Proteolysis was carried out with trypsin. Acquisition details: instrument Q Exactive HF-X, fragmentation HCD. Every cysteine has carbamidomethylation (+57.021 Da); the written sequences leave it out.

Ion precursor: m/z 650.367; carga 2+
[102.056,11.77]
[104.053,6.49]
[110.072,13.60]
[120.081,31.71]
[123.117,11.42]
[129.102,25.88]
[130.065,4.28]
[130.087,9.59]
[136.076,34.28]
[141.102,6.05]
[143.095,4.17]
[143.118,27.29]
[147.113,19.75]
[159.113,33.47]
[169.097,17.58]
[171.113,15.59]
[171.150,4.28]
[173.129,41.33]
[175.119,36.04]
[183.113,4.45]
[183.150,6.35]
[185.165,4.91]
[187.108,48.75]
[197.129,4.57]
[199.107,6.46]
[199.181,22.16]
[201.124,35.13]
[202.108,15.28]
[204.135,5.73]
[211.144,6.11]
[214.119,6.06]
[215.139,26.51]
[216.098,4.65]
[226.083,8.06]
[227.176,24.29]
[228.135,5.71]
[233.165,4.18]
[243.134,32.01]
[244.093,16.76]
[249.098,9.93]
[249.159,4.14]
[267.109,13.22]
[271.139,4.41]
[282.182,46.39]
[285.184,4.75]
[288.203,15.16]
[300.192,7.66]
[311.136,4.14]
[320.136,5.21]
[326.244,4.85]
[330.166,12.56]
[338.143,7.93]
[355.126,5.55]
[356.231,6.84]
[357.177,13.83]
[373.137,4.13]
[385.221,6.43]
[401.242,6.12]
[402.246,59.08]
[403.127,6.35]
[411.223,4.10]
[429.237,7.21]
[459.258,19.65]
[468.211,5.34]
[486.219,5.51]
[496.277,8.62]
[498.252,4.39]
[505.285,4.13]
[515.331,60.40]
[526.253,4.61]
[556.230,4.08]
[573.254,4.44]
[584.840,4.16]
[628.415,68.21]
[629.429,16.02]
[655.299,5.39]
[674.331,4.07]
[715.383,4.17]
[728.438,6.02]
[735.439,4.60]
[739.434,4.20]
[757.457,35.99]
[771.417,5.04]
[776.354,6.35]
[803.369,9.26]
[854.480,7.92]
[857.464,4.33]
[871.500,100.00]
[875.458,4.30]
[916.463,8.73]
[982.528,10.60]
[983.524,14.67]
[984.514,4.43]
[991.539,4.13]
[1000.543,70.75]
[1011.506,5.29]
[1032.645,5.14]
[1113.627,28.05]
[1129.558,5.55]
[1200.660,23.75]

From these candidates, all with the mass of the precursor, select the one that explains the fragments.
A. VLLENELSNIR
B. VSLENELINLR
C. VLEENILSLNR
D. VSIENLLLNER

B fits best.

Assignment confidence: almost certain
Fragment matches:
mz,ion
102.056,immonium E
159.113,a2
169.097,b2-H2O
173.129,SL-CO internal
175.119,y1
183.113,SL-H2O internal
187.108,b2
199.181,LI-CO internal
201.124,SL internal
215.139,LE-CO internal
216.098,EN-CO internal
226.083,EN-H2O internal
227.176,LI internal
228.135,IN internal
243.134,LE internal
244.093,EN internal
282.182,b3-H2O
288.203,y2
300.192,b3
330.166,SLE internal
355.126,ENE-H2O internal
357.177,LEN internal
373.137,ENE internal
385.221,y3-NH3
401.242,a4
402.246,y3
411.223,b4-H2O
429.237,b4
486.219,LENE internal
515.331,y4
526.253,b5-NH3
628.415,y5
655.299,b6-NH3
757.457,y6
854.480,y7-NH3
871.500,y7
982.528,y8-H2O
983.524,y8-NH3
1000.543,y8
1113.627,y9
1200.660,y10